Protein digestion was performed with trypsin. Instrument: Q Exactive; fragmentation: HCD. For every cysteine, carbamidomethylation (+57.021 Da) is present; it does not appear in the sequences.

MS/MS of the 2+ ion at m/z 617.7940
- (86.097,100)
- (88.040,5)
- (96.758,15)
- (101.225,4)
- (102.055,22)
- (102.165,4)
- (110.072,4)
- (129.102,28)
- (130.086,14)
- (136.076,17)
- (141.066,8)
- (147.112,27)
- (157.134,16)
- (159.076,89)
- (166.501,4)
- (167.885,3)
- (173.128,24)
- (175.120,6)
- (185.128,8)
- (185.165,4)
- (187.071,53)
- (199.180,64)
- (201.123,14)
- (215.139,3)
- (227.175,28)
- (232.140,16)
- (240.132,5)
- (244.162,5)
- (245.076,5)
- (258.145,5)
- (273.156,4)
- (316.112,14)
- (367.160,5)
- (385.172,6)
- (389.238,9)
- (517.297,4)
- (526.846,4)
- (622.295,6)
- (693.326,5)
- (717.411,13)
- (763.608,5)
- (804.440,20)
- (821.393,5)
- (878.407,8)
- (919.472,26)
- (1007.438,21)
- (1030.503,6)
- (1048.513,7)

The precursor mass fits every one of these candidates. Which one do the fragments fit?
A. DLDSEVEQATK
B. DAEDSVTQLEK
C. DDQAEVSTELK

B fits best. How many b and y ions does each candidate match? 1 for A, 9 for B and 2 for C.

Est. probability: 0.99
Interpreted peaks: 147.11 y1 | 389.24 y3 | 517.30 y4 | 717.41 y6 | 804.44 y7 | 919.47 y8 | 1048.51 y9 | 187.07 b2 | 316.11 b3 | 129.10 y1-H2O | 130.09 y1-NH3 | 258.15 y2-H2O | 1030.50 y9-H2O | 88.04 a1 | 159.08 a2 | 173.13 internal-VT-CO | 201.12 internal-VT | 245.08 internal-ED | 86.10 Imm-L/I | 102.06 Imm-E